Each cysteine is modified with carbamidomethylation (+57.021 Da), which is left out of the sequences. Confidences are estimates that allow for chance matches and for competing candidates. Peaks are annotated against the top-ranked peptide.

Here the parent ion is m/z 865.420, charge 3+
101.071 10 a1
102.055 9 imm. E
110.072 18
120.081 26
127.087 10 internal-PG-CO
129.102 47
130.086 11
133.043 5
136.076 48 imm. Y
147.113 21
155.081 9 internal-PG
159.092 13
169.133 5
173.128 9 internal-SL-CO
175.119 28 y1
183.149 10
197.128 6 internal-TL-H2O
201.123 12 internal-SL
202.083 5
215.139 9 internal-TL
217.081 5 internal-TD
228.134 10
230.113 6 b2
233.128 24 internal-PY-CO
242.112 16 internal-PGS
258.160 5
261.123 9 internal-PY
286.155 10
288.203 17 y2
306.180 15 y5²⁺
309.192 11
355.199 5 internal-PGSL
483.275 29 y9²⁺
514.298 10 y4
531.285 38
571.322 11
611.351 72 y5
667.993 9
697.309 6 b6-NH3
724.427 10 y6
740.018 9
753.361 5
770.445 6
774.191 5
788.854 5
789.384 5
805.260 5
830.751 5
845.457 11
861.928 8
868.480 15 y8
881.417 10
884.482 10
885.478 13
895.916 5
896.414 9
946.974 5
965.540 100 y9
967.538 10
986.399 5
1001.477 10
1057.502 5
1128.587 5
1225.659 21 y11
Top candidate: QTLQNEYSSTDTPYPGSLPPELR selected as M+1
Estimated probability: 90%
Elemental formula: C113H173N29O41 | Calculated monoisotopic mass: 2592.2344 Da | Share of listed intensity explained: 56% | Cleavages seen: 9 of 22 | Neutral mass: 2593.238 Da (M+1 peak) | Order not fixed by the main ion series: Q1-T2, L3-T12, P13-Y14, G16-S17, P20-E21

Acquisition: The specimen is from Homo sapiens. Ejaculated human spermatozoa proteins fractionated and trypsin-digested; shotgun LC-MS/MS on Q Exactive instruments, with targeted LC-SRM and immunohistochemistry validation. Sample conditions: material: ejaculated spermatozoa. Protease: trypsin. The spectra were recorded with HCD fragmentation.